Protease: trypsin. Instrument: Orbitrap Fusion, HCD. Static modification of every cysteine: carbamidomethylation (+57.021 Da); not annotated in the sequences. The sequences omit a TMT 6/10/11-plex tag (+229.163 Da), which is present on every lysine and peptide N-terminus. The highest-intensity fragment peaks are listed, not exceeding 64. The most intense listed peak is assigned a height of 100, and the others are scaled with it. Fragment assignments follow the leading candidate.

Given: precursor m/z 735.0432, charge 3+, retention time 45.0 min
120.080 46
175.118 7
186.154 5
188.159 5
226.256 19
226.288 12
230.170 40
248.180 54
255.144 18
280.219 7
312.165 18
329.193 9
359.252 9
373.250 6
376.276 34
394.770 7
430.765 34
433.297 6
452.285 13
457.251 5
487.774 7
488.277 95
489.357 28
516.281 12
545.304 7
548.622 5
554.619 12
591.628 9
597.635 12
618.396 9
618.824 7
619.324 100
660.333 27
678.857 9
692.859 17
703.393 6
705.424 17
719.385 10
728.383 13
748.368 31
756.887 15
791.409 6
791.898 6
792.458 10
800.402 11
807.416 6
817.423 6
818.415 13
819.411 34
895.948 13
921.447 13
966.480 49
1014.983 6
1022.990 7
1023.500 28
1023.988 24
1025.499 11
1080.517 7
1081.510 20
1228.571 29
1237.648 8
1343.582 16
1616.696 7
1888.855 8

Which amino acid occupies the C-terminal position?
That is arginine (R).

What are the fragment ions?
175.12 y1 +R; 329.19 y3 +GP; 457.25 y4 +Q; 748.37 y7 +GSF; 819.41 y8 +A; 966.48 y9 +F; 1081.51 y10 +D; 1228.57 y11 +F; 1343.58 y12 +D; 1616.70 y15 +GTD; 373.25 b3^2 +KGT; 430.77 b4^2 +D; 488.28 b5^2 +D; 1237.65 b7 +FD; 619.32 b7^2; 692.86 b8^2 +F; 728.38 b9^2 +A; 756.89 b10^2 +G; 800.40 b11^2 +S; 255.14 y2-17; 312.17 y3-17; 791.41 b11-18^2; 791.90 b11-17^2; 120.08 F immonium; 230.17 whole tag

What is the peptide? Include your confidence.
KGTDDFDFAGSFQGPR (very high)

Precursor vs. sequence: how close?
The computed m/z is 735.0443; the error is therefore -1.5 ppm.